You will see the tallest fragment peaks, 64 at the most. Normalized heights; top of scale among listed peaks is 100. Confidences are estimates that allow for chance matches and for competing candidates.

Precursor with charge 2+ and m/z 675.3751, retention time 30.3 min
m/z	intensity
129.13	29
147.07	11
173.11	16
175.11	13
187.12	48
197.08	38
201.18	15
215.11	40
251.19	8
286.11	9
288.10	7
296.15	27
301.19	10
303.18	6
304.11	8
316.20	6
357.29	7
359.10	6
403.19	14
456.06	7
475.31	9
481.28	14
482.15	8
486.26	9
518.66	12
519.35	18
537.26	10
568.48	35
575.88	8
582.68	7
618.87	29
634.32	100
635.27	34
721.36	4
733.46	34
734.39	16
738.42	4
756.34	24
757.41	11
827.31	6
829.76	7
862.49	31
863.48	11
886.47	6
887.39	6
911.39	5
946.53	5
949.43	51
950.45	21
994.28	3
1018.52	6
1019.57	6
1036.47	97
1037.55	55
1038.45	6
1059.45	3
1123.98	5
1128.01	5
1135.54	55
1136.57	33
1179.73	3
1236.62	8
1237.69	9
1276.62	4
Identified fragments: y1 (175.11); a2 (187.12); b2-H2O (197.08); b2 (215.11); a3 or y2-NH3 (286.11); b3-H2O (296.15); y2 (303.18); y8++ (475.31); y9++ (518.66); y4 (537.26); y10++ (568.48); y11++ (618.87); y5 (634.32); y5 isotope (635.27); y6 (733.46); y6 isotope (734.39); y7 (862.49); y7 isotope (863.48); y8 (949.43); y8 isotope (950.45); y9-H2O (1018.52); y9 (1036.47); y9 isotope (1037.55); y10 (1135.54); y10 isotope (1136.57); y11 (1236.62)
Leading candidate: ITVSSEVPFSKR
ID confidence: high
PTMs: none; Molecular formula: C60H100N16O19; Error: +0.4 ppm; Intensity explained: 72%; Bonds covered: 10 of 11; Order taken from the database: F9-S10

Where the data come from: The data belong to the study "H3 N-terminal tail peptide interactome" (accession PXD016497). The sample originates from Xenopus laevis. Enzyme: trypsin. Fragment spectra were generated by HCD and measured on Orbitrap Fusion. Fragment masses are of low resolution, good to about 0.5 m/z.